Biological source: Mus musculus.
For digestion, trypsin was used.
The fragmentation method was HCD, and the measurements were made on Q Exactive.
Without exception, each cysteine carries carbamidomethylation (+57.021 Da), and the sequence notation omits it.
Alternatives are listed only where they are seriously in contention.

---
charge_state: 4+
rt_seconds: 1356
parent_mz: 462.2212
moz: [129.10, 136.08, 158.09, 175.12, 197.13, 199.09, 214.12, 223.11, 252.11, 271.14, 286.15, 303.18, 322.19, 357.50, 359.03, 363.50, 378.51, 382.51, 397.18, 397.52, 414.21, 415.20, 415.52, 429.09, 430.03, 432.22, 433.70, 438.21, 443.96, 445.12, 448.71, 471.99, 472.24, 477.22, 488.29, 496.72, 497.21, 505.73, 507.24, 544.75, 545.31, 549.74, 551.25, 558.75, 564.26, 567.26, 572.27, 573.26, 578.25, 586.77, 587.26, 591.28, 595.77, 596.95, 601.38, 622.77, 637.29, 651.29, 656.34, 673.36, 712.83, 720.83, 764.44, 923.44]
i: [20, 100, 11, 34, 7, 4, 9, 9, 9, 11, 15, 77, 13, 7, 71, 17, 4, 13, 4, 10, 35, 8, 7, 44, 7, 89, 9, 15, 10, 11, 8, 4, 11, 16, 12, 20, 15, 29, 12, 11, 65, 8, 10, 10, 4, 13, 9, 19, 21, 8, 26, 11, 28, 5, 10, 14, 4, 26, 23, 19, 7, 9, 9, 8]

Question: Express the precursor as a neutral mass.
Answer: From (m/z − 1.00728) × 4 we get 1844.856 Da.

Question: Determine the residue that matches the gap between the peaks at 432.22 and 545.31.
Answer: A difference of 113.09 is observed; it matches leucine or isoleucine (L/I), residue mass 113.08.

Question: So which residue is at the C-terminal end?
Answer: That is arginine (R).

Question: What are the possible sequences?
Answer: YK[GG]NHEHSYQLEQR
Confidence in the match: confident

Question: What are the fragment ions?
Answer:
- 136.08: imm(Y)
- 158.09: y1-NH3+
- 175.12: y1+
- 252.11: internal NH
- 286.15: y2-NH3+
- 303.18: y2+
- 414.21: y3-H2O+
- 432.22: y3+
- 496.72: b7-H2O++
- 497.21: b7-NH3++
- 505.73: b7++
- 545.31: y4+
- 578.25: b8-H2O++
- 586.77: y9-NH3++
- 587.26: b8++
- 651.29: b9++
- 656.34: y5-NH3+
- 673.36: y5+
- 720.83: y11++
- 923.44: prec++

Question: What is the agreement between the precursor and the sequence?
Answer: Calc. m/z 462.2211, error +0.2 ppm.

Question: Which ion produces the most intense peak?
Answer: Peak at m/z 136.08, assigned imm(Y): the immonium ion of tyrosine.

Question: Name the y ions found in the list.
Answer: y1, y2, y3, y4, y5 and y11.